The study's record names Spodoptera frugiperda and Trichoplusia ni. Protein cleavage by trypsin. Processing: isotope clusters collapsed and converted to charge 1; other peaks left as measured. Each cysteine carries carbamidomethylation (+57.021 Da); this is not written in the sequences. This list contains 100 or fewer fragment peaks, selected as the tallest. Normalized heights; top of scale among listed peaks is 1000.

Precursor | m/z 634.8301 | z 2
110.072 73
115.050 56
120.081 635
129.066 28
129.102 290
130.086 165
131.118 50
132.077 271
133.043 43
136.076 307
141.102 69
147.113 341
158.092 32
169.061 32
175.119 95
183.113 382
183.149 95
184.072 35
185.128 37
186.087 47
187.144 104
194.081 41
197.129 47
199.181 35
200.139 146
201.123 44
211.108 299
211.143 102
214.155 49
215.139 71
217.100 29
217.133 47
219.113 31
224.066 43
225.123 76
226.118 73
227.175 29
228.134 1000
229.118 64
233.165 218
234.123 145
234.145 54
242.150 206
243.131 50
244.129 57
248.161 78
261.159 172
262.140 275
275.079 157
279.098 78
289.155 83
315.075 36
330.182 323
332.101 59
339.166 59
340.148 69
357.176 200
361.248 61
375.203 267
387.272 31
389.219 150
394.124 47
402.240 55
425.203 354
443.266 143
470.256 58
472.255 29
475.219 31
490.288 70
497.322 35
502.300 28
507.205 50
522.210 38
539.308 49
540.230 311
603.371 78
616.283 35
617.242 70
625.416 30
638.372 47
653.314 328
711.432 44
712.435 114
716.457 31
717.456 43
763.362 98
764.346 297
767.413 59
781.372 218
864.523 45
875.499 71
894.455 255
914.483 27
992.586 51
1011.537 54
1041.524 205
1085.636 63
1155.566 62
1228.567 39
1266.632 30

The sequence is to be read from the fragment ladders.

Precursor at m/z 634.8301 and 2+, hence neutral mass 1267.646 Da.

y series read C-terminus first; origin at water plus a proton (19.018):
y1 147.113: +128.095 = K
y2 262.140: +115.027 = D
y3 425.203: +163.063 = Y
y4 540.230: +115.027 = D
y5 653.314: +113.084 = L/I
y6 781.372: +128.058 = Q
y7 894.455: +113.083 = L/I
y8 1041.524: +147.069 = F
y9 1155.566: +114.042 = N
From the last y ion to the whole peptide (MH+): 113.09 = L/I

Series: b; read from: N-terminus; start: a proton (1.007):
b2 228.134: +227.127 = perhaps A + R, or L/I + N, or Q + V (order unknown)
b3 375.203: +147.069 = F

Result: LNFLQLDYDK, 1267.645 Da (calculated). The steps do not tell L from I, so the letters chosen there are not shown by the ladders.

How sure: high
Matched peaks:
120.081 imm. F
129.102 y1-H2O
130.086 y1-NH3
136.076 imm. Y
147.113 y1
200.139 a2
201.123 internal LD-CO
211.108 b2-NH3
214.155 internal LQ-CO
228.134 b2
229.118 internal LD
233.165 internal FL-CO
242.150 internal LQ
244.129 y2-H2O
261.159 internal FL
262.140 y2
279.098 internal DY
357.176 internal QLD
375.203 b3
389.219 internal FLQ
394.124 internal DYD
425.203 y3
502.300 internal FLQL
507.205 internal LDYD
540.230 y4
653.314 y5
763.362 y6-H2O
764.346 y6-NH3
781.372 y6
894.455 y7
1041.524 y8
1155.566 y9